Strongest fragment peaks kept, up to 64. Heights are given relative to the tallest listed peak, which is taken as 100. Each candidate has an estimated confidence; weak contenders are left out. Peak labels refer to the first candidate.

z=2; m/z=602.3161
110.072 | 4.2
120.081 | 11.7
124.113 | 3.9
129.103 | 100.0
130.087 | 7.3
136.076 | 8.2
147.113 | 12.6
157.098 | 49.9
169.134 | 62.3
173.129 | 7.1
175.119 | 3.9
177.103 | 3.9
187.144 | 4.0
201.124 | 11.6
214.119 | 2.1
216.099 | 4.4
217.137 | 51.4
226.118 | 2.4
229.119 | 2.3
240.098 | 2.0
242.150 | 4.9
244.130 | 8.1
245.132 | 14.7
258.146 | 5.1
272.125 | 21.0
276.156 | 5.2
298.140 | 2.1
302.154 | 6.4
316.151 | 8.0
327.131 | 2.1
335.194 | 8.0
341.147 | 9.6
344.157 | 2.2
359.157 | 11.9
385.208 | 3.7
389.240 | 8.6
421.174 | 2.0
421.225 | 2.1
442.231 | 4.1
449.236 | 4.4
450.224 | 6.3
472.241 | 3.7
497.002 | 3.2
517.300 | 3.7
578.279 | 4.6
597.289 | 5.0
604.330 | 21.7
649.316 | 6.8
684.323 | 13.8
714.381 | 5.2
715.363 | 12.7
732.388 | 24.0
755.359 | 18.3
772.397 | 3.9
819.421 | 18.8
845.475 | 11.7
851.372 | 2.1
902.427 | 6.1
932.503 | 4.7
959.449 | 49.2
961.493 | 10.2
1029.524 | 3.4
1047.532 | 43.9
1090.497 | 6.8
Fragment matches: 129.103 -> a(1), 130.087 -> y(1)-NH3, 147.113 -> y(1), 157.098 -> b(1), 201.124 -> DI-CO internal, 216.099 -> QS internal, 226.118 -> b(2)-H2O, 229.119 -> DI internal, 242.150 -> IQ internal, 244.130 -> b(2), 258.146 -> y(2)-H2O, 276.156 -> y(2), 298.140 -> SDI-H2O internal, 316.151 -> SDI internal, 341.147 -> b(3)-H2O, 344.157 -> QSQ internal, 359.157 -> b(3), 389.240 -> y(3), 472.241 -> b(4), 517.300 -> y(4), 604.330 -> y(5), 714.381 -> y(6)-H2O, 715.363 -> y(6)-NH3, 732.388 -> y(6), 845.475 -> y(7), 1029.524 -> y(9)-H2O, 1047.532 -> y(9)
Best candidate: [Carbamyl]-ISDIQSQLEK
Reliability: 0.99
Next best: -
Modified residues: carbamylation on the N-terminus
Calculated monoisotopic mass: 1202.6143 Da
Precursor mass error: +2.8 ppm
Backbone bonds with an ion: 9 of 9
Organism: Homo sapiens
Order not fixed by the main ion series: none

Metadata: organism=Homo sapiens. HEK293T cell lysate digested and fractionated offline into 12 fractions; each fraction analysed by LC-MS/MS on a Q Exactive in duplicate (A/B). Recorded for this sample: strain: HEK293T; material: cells; method: Q Exactive, data-dependent MS/MS. Protease: trypsin. Which fragmentation method? HCD.